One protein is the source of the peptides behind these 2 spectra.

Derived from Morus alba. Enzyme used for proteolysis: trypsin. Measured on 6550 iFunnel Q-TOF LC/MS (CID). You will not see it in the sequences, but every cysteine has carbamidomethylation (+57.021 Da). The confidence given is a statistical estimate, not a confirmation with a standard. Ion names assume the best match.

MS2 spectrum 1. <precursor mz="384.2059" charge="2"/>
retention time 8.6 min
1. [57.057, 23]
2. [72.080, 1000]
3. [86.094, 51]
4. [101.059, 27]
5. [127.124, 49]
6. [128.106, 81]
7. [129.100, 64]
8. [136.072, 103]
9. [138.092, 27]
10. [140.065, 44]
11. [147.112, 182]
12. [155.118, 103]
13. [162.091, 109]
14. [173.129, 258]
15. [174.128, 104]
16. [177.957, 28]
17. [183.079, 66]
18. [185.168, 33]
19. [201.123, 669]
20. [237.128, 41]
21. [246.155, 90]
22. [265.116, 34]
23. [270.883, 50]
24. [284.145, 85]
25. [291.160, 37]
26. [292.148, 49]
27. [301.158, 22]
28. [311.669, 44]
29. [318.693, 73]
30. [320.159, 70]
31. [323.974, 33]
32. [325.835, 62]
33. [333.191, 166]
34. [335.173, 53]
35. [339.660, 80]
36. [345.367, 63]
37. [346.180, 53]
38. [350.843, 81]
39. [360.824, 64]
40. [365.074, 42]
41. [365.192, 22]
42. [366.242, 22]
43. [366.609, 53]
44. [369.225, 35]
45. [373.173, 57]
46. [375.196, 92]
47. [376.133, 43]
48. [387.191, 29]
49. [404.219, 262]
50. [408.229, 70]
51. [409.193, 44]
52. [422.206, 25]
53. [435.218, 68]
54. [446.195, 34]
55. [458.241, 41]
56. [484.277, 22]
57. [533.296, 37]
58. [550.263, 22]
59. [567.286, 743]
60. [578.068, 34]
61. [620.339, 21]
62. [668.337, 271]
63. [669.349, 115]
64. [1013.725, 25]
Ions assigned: 72.080: V immonium, 173.129: a2, 201.123: b2, 246.155: y2, 265.116: TY internal, 284.145: y5++, 333.191: y3, 346.180: b3-H2O, 375.196: prec-H2O++, 387.191: y4-NH3, 404.219: y4, 435.218: b4, 550.263: y5-NH3, 567.286: y5, 668.337: y6
Candidate sequences:
1) VTYASAR (near certain)

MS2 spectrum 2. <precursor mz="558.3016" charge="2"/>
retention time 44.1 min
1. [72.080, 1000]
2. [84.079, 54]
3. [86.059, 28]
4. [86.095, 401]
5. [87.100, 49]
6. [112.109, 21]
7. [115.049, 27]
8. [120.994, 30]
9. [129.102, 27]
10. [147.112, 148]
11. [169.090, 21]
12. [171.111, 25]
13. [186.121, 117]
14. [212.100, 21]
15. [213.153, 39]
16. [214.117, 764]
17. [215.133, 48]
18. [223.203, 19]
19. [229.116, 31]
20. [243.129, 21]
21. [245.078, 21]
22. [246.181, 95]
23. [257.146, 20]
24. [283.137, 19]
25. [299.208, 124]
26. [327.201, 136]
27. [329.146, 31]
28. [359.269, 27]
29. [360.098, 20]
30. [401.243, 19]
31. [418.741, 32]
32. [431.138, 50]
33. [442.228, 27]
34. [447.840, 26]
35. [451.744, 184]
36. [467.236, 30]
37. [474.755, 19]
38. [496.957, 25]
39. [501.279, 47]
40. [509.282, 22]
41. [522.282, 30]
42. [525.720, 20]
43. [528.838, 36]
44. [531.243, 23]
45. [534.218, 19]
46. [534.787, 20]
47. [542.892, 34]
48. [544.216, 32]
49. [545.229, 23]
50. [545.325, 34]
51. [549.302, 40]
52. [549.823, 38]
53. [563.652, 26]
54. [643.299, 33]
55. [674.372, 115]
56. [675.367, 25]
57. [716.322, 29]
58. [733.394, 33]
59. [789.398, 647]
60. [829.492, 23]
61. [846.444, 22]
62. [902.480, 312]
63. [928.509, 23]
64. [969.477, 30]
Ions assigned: 72.080: V immonium, 84.079: K-NH3 immonium, 86.095: L/I immonium, 115.049: b2, 129.102: y1-H2O, 147.112: y1, 186.121: a3, 214.117: b3, 229.116: ID internal, 245.078: DE internal, 246.181: y2, 299.208: a4, 327.201: b4, 359.269: y3, 431.138: DEDA internal, 442.228: b5, 451.744: y8++, 501.279: y9++, 545.325: y5, 549.302: prec-H2O++, 674.372: y6, 789.398: y7, 902.480: y8, 969.477: b10
Candidate sequences:
1) GGVIDEDALVK (near certain)

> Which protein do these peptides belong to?
D-3-phosphoglycerate dehydrogenase (L484_027470, W9RY65, Morus notabilis).

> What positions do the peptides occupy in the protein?
GGVIDEDALVK (109-119), VTYASAR (231-237).

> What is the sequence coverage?
The coverage comes to 18 of 420 residues, or 4%.